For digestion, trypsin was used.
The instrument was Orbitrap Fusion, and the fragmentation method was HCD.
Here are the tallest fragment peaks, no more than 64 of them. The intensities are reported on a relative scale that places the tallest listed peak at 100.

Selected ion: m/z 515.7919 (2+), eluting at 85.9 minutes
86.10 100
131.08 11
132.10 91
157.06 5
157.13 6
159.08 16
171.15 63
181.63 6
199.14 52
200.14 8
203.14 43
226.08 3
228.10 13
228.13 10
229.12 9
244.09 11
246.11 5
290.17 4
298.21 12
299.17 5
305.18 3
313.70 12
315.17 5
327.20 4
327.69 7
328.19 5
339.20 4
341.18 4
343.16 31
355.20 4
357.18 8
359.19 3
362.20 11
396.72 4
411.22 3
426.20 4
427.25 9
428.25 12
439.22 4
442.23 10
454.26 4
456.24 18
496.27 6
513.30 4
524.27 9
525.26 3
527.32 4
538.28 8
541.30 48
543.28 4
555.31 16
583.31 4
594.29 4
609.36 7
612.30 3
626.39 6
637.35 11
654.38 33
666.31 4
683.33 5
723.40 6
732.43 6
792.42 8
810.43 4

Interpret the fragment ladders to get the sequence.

The precursor's neutral mass is 1029.569 Da, given m/z 515.7919 and charge 2+.

y series | from C-terminus | start H2O + H+ (19.018):
y1 132.10: +113.08 = L/I
y2 203.14: +71.04 = A
y3 290.17: +87.03 = S
From the final y ion to the whole peptide (MH+): 740.41 = an unassigned stretch

b series, N-terminal residue first, counted from a proton (1.007):
b2 199.14: +198.13 = possibly V + V
b3 298.21: +99.07 = V
b4 427.25: +129.04 = E
b5 541.30: +114.05 = N
b6 654.38: +113.08 = L/I

The complement of y 290.17 lies 87.03 from b 654.38: S

Putting the steps together: [gap 198.13]VENLSSAL. This is not a full sequence. I and L are not distinguished.

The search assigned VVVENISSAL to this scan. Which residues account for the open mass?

VV accounts for the 198.13 gap (calc. 198.137).
The whole peptide comes to 1029.571 Da, against 1029.569 measured.

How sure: 0.99
Labelled peaks:
* 86.10 = immonium L/I
* 132.10 = y1
* 171.15 = a2
* 199.14 = b2
* 541.30 = b5
* 203.14 = y2
* 654.38 = b6
* 343.16 = internal VEN
* 456.24 = internal VENI
* 159.08 = internal SA
* 228.10 = internal SSA-H2O
* 298.21 = b3
* 244.09 = internal EN
* 131.08 = internal SA-CO
* 637.35 = b6-NH3
* 228.13 = internal NI
* 442.23 = internal VVEN
* 427.25 = b4
* 524.27 = b5-NH3
* 229.12 = internal VE
* 200.14 = internal NI-CO
* 357.18 = internal ENI
* 626.39 = a6
* 723.40 = b7-H2O
* 246.11 = internal SSA
* 315.17 = internal NIS
* 328.19 = internal VVE
* 290.17 = y3
* 810.43 = b8-H2O
* 513.30 = a5
* 226.08 = internal EN-H2O
* 359.19 = y4-H2O